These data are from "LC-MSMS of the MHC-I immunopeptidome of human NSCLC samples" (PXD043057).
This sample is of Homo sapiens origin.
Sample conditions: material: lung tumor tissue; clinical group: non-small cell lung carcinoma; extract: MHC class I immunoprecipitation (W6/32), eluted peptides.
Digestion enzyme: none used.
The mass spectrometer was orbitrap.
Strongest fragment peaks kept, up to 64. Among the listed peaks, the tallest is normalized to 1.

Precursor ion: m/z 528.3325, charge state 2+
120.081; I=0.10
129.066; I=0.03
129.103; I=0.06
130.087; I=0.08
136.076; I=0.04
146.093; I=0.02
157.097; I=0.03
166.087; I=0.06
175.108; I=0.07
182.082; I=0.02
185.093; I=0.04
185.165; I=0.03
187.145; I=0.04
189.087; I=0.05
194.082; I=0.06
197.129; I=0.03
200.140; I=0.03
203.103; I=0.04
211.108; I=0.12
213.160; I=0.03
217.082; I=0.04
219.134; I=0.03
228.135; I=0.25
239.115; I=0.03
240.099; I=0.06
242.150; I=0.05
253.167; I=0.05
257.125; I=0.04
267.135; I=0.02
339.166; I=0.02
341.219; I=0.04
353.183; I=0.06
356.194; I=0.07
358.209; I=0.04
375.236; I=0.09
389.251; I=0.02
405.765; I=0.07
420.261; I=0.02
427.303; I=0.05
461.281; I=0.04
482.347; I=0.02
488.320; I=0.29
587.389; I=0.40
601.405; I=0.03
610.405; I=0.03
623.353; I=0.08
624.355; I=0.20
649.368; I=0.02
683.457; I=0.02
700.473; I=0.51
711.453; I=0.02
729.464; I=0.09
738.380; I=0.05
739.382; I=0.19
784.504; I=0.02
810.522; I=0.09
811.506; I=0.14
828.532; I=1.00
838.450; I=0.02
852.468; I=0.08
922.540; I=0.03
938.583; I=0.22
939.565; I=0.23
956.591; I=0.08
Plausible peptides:
1. VQQLVLRTV - 99%
Elemental formula: C47H86N14O13; Monoisotopic mass: 1054.6499 Da; Explained intensity: 66%; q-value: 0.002; Source protein: Torsin-3A (TOR3A, Q9H497); Position in protein: 140-148; Protein's organism: Homo sapiens; Observed mass: 1054.650 Da; Residues whose order the peaks leave open: none
Fragment ions: 185.165: int LV-CO; 200.140: a2; 211.108: b2-NH3; 213.160: int LV; 219.134: y2; 228.135: b2; 242.150: int QL; 257.125: int QQ; 339.166: b3-NH3; 341.219: int QLV; 356.194: b3; 358.209: y3-NH3; 375.236: y3; 405.765: y7-H2O^2; 461.281: b8-NH3^2; 482.347: int LVLR; 488.320: y4; 587.389: y5; 700.473: y6; 810.522: y7-H2O; 811.506: y7-NH3; 828.532: y7; 938.583: b8; 939.565: y8-NH3; 956.591: y8